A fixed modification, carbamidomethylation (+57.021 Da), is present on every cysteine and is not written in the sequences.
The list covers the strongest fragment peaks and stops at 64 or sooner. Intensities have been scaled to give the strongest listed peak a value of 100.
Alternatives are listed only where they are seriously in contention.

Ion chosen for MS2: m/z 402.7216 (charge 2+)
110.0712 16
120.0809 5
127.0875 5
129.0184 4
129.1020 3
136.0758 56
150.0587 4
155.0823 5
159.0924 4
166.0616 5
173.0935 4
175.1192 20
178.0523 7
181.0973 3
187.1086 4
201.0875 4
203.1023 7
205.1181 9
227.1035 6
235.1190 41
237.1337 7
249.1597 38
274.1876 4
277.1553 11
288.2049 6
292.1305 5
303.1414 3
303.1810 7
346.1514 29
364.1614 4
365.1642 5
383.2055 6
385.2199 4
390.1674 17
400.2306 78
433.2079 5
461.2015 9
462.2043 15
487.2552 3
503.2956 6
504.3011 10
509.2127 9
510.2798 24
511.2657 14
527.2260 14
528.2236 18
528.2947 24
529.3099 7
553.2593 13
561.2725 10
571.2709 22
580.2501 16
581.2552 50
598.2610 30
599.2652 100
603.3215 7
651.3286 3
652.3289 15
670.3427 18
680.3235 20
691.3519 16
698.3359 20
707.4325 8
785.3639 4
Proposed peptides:
1) LYQPGAR (prob. 0.98)
Mods: none; Monoisotopic mass: 803.4290 Da; Error: -0.4 ppm; Share of listed intensity explained: 29%; Cleavages seen: 5 of 6; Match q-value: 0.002; Protein: Regulator of nonsense transcripts 3B (UPF3B, Q9BZI7); Taxon: Homo sapiens; Observed mass: 803.429 Da; Cleavage: one end was not made by the enzyme; Stretches of unproven order: G5-A6
Peak identities: 136.0758 [Imm-Y], 175.1192 [y1], 249.1597 [a2], 277.1553 [b2], 303.1810 [y3], 383.2055 [y4-NH3], 400.2306 [y4], 511.2657 [y5-NH3], 528.2947 [y5], 691.3519 [y6]

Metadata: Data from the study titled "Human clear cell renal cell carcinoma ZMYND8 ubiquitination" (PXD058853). Sample source (organism): Homo sapiens. The study asks how the ubiquitin ligase adaptor SPOP modifies ZMYND8 in clear cell renal cell carcinoma and drives mTOR inhibitor resistance. For this dataset, tagged ZMYND8 was co-expressed with ubiquitin and SPOP in 293T cells and immunopurified (anti-HA or anti-Flag) to map ubiquitination sites. The sample: strain: HEK293T; material: cell lysate immunoprecipitate; genotype: overexpression of tagged ZMYND8, ubiquitin and SPOP. Digestion was done with trypsin. Note that the instrument was LTQ Orbitrap Elite. Where isotope peaks gave a fragment's charge, it was converted to its singly charged m/z.